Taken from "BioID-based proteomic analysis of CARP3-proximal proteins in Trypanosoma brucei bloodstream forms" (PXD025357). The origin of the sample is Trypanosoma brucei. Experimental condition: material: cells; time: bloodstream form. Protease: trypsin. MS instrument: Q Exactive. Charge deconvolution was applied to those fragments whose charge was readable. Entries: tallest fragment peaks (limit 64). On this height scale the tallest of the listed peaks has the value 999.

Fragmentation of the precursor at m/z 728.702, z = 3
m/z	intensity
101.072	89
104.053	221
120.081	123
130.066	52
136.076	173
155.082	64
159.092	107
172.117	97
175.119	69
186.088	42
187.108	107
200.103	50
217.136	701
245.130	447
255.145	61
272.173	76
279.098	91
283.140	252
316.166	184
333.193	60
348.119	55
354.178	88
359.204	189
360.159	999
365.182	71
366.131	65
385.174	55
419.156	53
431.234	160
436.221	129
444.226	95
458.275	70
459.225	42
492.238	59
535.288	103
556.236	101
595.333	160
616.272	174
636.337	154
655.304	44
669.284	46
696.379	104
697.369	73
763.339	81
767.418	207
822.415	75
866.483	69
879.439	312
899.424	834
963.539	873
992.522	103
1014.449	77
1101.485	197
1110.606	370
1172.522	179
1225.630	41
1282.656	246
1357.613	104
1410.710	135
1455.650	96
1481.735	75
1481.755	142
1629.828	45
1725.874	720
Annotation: 175.119 = y1 +R, 272.173 = y2 +P, 359.204 = y3 +S, 458.275 = y4 +V, 595.333 = y5 +H, 696.379 = y6 +T, 767.418 = y7 +A, 866.483 = y8 +V, 963.539 = y9 +P, 1110.606 = y10 +F, 1225.630 = y11 +D, 1282.656 = y12 +G, 1410.710 = y13 +Q, 1481.755 = y14 +A, 1725.874 = y16 +PF, 245.130 = b2 +MI, 360.159 = b3 +D, 459.225 = b4 +V, 255.145 = y2-NH3, 217.136 = a2, 431.234 = a4, 186.088 = QG internal, 187.108 = VS internal, 200.103 = AQ internal, 316.166 = PFA internal, 444.226 = PFAQ internal, 616.272 = PFAQGD internal, 101.072 = immonium Q, 104.053 = immonium M, 120.081 = immonium F
Candidates:
* MIDVPFAQGDFPVATHVSPR [very high]
Mods: none | Calculated monoisotopic mass: 2183.0834 Da | Bond coverage: 17 of 19 | Species: Trypanosoma brucei | Precursor neutral mass: 2183.084 Da | Order not fixed by the main ion series: M1-I2, P5-F6